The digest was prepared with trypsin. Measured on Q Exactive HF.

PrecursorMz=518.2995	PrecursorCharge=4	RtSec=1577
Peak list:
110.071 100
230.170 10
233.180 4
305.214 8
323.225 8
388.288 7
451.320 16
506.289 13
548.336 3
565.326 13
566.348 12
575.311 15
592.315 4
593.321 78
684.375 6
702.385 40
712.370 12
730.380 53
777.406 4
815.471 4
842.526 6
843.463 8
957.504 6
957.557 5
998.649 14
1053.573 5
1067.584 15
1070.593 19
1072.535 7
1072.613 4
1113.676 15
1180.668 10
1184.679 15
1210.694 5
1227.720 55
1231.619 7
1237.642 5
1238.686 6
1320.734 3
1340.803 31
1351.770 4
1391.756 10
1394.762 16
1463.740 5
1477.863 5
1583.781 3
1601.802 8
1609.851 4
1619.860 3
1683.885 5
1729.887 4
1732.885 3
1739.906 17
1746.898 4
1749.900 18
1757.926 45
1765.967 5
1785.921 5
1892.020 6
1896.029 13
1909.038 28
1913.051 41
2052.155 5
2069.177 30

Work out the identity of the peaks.
y1 +K(tmtpro) (451.320), y2 +D (566.348), y3 +K(tmtpro) (998.649), y4 +D (1113.676), y5 +N (1227.720), y6 +L (1340.803), y7 +H (1477.863), b3 +(tmtpro)-GSG (506.289), b4 +S (593.321), b5 +H (730.380), b6 +L (843.463), b7 +N (957.504), b8 +D (1072.535), b10 +K(tmtpro)D (1619.860), y2-18 (548.336), y5-17 (1210.694), b4-18 (575.311), b5-18 (712.370), a4 (565.326), a5 (702.385), a6 (815.471), internal-NDK(tmtpro)D (777.406), imm(H) (110.071), cleaved tag (305.214)

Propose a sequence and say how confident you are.
(tmtpro)-GSGSHLNDK(tmtpro)DK(tmtpro)
Posterior probability: 99%

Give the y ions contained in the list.
y1, y2, y3, y4, y5, y6 and y7.

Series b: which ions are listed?
b3, b4, b5, b6, b7, b8 and b10.

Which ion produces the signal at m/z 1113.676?
That's y4 at m/z 1113.676, in other words the last 4 residues (DKDK), charge 1+.